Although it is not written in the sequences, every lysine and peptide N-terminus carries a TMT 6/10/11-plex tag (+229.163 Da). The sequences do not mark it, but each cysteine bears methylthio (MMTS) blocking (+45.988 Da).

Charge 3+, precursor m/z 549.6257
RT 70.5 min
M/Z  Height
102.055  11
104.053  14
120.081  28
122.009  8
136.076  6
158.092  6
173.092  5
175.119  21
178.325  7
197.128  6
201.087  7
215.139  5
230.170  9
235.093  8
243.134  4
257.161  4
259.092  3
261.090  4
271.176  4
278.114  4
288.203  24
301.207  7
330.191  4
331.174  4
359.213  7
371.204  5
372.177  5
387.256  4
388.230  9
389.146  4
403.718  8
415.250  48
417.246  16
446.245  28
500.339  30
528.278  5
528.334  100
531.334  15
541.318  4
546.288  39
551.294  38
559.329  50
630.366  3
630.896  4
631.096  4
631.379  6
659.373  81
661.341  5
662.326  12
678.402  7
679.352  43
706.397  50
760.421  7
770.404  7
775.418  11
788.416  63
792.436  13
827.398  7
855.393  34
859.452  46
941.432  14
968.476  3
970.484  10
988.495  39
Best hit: ANLMQ[Deamidated]AEIEELR - 95%
PTMs: deamidation on Q5; Calculated monoisotopic mass: 1645.8548 Da; Precursor error: +0.3 ppm; Intensity explained: 58%; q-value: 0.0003; Taxon: Mus musculus; Observed mass: 1645.855 Da
Assignments: 102.055 is imm E; 104.053 is imm M; 158.092 is y1-NH3; 173.092 is internal-Q[Deamidated]A-CO; 175.119 is y1; 201.087 is internal-Q[Deamidated]A; 215.139 is internal-EI-CO; 230.170 is cleaved tag; 243.134 is internal-EI; 259.092 is internal-EE; 261.090 is internal-MQ[Deamidated]; 271.176 is y2-NH3; 288.203 is y2; 301.207 is b1; 330.191 is y5++; 372.177 is internal-EIE; 387.256 is a2; 415.250 is b2; 417.246 is y3; 500.339 is a3; 528.278 is y4-H2O; 528.334 is b3; 546.288 is y4; 631.379 is a4; 659.373 is b4; 760.421 is a5; 770.404 is b5-H2O; 788.416 is b5; 859.452 is b6; 970.484 is b7-H2O; 988.495 is b7

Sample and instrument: Sample organism: Mus musculus. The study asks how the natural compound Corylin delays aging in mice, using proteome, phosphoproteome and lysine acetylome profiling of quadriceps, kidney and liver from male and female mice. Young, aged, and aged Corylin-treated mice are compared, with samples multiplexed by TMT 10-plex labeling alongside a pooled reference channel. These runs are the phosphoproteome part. Conditions of this sample: strain: C57BL/6J; material: quadriceps muscle; extract: TiO2 phosphopeptide enrichment (acetyl-lysine flow-through); sex: male; mixed groups: young, aged, aged + Corylin, pooled reference. Proteolysis: trypsin. Instrument of acquisition: Orbitrap Fusion Lumos.